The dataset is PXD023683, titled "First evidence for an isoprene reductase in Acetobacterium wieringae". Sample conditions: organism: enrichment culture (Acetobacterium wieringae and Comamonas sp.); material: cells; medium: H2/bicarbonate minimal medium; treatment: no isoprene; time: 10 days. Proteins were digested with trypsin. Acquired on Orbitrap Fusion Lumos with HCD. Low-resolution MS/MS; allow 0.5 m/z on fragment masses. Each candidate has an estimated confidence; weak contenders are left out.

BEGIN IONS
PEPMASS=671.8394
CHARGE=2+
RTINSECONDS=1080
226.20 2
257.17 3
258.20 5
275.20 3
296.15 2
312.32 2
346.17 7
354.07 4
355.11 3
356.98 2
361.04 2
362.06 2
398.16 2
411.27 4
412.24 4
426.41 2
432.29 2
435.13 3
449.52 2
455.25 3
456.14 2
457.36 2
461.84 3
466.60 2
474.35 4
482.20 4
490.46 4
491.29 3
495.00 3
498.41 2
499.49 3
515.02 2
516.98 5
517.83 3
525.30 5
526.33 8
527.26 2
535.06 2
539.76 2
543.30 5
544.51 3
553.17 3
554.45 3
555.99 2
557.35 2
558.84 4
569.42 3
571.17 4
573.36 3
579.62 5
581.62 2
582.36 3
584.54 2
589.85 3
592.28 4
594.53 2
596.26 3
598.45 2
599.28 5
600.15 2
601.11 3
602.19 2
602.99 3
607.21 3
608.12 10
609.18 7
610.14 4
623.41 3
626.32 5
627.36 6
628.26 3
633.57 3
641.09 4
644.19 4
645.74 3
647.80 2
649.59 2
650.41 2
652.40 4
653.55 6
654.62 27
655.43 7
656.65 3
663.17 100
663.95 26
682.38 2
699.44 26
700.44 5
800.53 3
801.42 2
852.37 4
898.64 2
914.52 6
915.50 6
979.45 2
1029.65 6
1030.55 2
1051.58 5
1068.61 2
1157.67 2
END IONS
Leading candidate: QGKDNTPQQAQK (99%)
Formula: C54H91N19O21
Monoisotopic mass: 1341.6637 Da
Share of listed intensity explained: 44%
Order not fixed by the main ion series: K3-D4, P7-Q8, Q11-K12
Identified fragments: 275.20 (y2 +QK); 346.17 (y3 +A); 474.35 (y4 +Q); 699.44 (y6 +PQ); 800.53 (y7 +T); 914.52 (y8 +N); 1157.67 (y10 +KD); 608.12 (y11^2+ +G); 543.30 (b5); 1068.61 (b10); 257.17 (y2-H2O); 258.20 (y2-NH3); 682.38 (y6-NH3); 411.27 (b4-H2O); 525.30 (b5-H2O); 526.33 (b5-NH3); 626.32 (b6-H2O); 627.36 (b6-NH3); 1051.58 (b10-NH3); 663.17 (precursor-H2O^2+); 527.26 (b5-NH3 13C); 628.26 (b6-NH3 13C); 700.44 (y6 13C)